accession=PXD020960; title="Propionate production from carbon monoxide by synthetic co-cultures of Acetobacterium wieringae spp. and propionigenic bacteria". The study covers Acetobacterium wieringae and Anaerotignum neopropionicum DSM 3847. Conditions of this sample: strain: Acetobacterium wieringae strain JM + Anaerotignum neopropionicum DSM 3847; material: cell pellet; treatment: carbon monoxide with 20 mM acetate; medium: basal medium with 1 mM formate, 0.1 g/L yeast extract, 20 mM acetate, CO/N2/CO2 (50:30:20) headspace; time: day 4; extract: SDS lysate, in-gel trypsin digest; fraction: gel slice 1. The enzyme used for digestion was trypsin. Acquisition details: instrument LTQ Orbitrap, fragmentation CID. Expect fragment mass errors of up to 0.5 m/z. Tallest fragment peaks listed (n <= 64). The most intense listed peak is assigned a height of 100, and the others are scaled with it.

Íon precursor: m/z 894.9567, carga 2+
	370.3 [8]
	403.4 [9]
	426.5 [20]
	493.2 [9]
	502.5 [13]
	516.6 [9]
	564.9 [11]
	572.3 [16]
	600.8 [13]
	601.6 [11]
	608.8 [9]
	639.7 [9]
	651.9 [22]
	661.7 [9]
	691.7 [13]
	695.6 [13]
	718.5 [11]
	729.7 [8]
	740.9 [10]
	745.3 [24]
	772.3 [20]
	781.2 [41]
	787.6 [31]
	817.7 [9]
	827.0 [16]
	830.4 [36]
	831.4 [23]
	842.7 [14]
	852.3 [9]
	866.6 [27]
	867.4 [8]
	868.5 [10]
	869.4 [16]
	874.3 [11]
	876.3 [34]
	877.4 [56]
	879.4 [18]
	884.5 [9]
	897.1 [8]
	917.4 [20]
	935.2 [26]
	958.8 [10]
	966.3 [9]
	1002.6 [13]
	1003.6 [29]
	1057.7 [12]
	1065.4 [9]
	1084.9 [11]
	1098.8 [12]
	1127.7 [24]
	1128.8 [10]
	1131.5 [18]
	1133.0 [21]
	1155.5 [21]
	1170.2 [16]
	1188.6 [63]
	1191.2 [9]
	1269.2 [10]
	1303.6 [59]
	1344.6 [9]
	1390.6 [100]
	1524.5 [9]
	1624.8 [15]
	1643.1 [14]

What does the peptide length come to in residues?
It contains 16 residues.

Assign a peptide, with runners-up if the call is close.
LDAVSDGQTDWVELLK - firm, 99%

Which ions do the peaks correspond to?
  787.6 y6
  1003.6 y8
  1131.5 y9
  1188.6 y10
  1303.6 y11
  1390.6 y12
  745.3 y13++
  781.2 y14++
  884.5 y7-H2O
  869.4 b9-H2O
  1624.8 b15-H2O
  502.5 y8++ or y4

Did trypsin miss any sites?
None were missed.

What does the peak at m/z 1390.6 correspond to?
m/z 1390.6 is labelled y12, which refers to the last 12 residues (SDGQTDWVELLK), charge 1+.

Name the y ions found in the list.
y6, y8, y9, y10, y11, y12, y13 and y14.